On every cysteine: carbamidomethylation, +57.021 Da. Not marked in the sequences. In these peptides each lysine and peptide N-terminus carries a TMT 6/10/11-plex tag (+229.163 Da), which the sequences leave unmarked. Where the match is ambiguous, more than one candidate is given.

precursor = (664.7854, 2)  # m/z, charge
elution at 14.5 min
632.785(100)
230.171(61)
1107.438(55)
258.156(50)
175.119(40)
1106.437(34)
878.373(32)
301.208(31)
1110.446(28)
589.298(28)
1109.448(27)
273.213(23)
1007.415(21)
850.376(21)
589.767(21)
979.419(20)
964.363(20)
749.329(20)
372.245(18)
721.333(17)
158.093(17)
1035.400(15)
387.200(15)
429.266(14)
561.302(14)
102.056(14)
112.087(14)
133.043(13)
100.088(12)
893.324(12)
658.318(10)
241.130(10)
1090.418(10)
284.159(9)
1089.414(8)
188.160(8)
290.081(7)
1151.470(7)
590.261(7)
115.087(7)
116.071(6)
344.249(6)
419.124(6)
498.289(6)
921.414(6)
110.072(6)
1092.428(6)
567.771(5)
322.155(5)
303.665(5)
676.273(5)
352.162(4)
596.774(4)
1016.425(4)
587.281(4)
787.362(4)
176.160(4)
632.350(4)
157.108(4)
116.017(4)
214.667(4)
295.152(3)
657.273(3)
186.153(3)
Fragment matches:
y1	175.12
y2	322.16
b1	301.21
b2	372.25
b3	429.27
b4	589.30
b5	749.33
b6	878.37
b7	1007.42
y1-H2O	157.11
y1-NH3	158.09
y2-CH4SO	258.16
y3-CH4SO	387.20
y5-CH4SO	676.27
y7-CH4SO	893.32
y8-CH4SO	964.36
a1	273.21
a2	344.25
a4	561.30
a5	721.33
a6	850.38
a7	979.42
prec-CH4SO^2+	632.79
internal CEE	419.12
immonium E	102.06
immonium R-NH3	112.09
immonium C(cam)	133.04
tag ion	230.17
Proposed peptide: AAGCCEEM[+15.9949]R
Probability correct: 99%
Mods: oxidation on M8
Elemental formula: C47[13C]4H86N15[15N]O19S3
Calculated monoisotopic mass: 1327.5522 Da
Precursor mass error: +3.1 ppm
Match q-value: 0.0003
Order not shown by the fragments: none

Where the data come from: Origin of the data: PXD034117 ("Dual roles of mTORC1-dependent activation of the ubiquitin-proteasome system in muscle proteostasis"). Material from Mus musculus was analysed. The sample: material: skeletal muscle. Protein cleavage by trypsin. Spectra from Q Exactive HF.